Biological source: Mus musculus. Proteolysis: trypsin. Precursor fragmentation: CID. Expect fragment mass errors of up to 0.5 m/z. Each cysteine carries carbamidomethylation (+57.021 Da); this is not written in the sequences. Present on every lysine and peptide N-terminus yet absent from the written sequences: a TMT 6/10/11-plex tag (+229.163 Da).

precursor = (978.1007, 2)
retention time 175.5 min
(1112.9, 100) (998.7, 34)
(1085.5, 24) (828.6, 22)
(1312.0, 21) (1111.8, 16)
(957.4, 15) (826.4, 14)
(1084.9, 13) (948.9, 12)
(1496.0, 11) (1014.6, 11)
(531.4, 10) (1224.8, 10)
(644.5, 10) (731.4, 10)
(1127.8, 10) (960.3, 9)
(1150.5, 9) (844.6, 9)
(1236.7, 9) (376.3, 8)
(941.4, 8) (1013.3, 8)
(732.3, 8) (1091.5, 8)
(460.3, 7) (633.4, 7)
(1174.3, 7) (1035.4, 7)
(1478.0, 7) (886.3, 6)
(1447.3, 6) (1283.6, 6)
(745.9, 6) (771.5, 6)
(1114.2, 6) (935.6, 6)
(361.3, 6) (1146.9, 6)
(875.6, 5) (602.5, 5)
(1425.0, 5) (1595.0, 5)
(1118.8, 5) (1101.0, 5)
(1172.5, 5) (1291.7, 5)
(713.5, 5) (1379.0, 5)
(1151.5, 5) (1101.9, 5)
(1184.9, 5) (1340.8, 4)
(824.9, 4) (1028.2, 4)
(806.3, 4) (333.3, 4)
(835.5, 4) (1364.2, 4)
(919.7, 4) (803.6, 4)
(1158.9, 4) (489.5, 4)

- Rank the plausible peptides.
  MVALSLLGIGLALLGER
Confidence: almost certain, 99%

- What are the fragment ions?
  771.5 = y7; 828.6 = y8; 998.7 = y10; 1111.8 = y11; 1224.8 = y12; 1312.0 = y13; 1425.0 = y14; 1496.0 = y15; 460.3 = b2; 531.4 = b3; 644.5 = b4; 731.4 = b5; 844.6 = b6; 1014.6 = b8; 1127.8 = b9; 1184.9 = b10; 1478.0 = y15-H2O; 713.5 = b5-H2O; 333.3 = a1